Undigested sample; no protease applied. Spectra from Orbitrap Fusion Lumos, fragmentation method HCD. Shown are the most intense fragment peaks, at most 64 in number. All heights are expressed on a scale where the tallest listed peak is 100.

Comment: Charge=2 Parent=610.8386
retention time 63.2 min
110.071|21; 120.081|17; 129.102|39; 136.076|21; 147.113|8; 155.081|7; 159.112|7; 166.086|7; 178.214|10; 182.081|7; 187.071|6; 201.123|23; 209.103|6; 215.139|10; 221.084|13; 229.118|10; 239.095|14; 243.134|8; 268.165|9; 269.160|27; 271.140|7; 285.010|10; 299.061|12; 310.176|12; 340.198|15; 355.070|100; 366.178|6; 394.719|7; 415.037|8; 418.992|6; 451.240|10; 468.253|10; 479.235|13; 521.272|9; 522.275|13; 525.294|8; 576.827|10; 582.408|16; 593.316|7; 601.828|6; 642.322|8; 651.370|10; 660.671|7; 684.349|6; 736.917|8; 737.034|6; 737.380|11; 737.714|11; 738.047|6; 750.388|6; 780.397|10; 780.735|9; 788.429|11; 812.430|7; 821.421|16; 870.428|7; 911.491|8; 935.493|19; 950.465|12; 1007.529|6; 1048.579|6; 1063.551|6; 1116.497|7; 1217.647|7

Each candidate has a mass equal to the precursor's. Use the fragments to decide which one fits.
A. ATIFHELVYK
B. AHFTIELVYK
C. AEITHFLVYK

Selected: A, ATIFHELVYK. Count of matched b and y ions: 10 for A, 6 for B and 4 for C.

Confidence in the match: 99%
Fragment annotation: 110.071 Imm-H, 120.081 Imm-F, 129.102 y(1)-H2O, 136.076 Imm-Y, 147.113 y(1), 155.081 b(2)-H2O, 268.165 b(3)-H2O, 310.176 y(2), 394.719 y(6) 2+, 468.253 y(7) 2+, 601.828 precursor-H2O 2+, 651.370 y(5), 788.429 y(6), 812.430 b(7), 911.491 b(8), 935.493 y(7), 1048.579 y(8)